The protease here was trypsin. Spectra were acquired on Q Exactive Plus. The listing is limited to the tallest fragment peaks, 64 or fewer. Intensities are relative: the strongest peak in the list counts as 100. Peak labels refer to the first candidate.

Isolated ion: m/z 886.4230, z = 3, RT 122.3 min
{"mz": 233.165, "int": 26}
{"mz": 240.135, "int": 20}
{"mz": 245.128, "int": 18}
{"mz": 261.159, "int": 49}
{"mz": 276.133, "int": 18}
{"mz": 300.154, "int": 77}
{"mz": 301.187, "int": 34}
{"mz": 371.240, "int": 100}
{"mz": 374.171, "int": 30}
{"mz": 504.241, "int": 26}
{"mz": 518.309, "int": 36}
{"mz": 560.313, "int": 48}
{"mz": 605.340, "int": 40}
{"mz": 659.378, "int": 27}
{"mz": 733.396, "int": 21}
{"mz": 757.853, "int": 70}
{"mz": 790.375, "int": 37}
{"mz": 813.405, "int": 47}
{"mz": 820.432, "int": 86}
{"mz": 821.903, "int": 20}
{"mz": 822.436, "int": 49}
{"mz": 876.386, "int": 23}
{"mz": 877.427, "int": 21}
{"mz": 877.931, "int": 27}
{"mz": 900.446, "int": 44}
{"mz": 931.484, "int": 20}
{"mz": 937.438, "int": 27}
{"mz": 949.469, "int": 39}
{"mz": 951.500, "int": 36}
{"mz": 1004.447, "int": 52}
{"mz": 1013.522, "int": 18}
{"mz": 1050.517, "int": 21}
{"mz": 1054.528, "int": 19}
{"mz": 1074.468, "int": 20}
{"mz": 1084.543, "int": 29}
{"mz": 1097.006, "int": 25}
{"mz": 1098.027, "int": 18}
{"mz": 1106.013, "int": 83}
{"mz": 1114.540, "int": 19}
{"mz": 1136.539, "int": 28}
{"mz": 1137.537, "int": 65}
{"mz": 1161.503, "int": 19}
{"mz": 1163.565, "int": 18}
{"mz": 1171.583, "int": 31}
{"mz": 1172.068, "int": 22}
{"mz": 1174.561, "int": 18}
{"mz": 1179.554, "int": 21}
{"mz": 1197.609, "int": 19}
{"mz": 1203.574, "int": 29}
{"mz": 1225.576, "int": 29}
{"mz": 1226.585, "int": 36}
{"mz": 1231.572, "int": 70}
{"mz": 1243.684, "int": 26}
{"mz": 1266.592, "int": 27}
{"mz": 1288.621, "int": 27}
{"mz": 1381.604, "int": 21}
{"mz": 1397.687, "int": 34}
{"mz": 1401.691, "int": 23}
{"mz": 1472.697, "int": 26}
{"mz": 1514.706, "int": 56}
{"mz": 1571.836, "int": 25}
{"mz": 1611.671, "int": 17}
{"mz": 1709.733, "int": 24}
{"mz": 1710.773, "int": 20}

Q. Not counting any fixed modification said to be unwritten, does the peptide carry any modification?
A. The answer is no.

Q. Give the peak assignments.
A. {"y3": 371.240, "y4": 518.309, "y5": 605.340, "y6": 733.396, "y7": 820.432, "y8": 949.469, "y9": 1050.517, "y10": 1137.537, "y11": 1266.592, "y12": 1381.604, "y15": 1709.733, "y19²⁺": 1106.013, "y20²⁺": 1179.554, "b3": 300.154, "y19-H2O²⁺": 1097.006, "int. EFP": 374.171}

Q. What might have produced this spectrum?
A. GIEFPFEKVDNDESTESQSFPVR, probability 90%

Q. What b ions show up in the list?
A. b3.